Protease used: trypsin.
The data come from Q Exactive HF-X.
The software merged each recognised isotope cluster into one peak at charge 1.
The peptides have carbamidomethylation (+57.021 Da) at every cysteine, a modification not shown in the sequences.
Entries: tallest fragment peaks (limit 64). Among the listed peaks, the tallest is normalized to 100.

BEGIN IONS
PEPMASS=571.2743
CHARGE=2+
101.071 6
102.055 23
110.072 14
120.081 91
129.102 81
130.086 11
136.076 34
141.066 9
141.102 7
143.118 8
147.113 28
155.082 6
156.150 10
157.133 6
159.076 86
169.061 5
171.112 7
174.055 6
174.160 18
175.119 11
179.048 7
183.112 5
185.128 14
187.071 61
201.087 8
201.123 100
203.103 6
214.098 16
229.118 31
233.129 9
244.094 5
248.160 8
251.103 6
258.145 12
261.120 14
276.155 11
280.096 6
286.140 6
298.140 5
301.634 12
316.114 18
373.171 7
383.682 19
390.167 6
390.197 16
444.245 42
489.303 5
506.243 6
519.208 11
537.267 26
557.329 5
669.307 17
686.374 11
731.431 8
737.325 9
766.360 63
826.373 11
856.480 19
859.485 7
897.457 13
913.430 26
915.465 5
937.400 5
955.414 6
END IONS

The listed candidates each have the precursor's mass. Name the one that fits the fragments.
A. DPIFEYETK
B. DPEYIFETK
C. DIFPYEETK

C
Series b and y, matched ions: 3 for A, 2 for B and 8 for C.

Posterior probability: 0.99
Annotated peaks: a2 at 201.12, imm(F) at 120.08, y1-H2O at 129.10, y6 at 766.36, imm(Y) at 136.08, b2 at 229.12, y1 at 147.11, y7 at 913.43, imm(E) at 102.06, y6^2 at 383.68, y5 at 669.31, y1-NH3 at 130.09, int PYEE at 519.21, y2 at 248.16, int PYE at 390.17, y4 at 506.24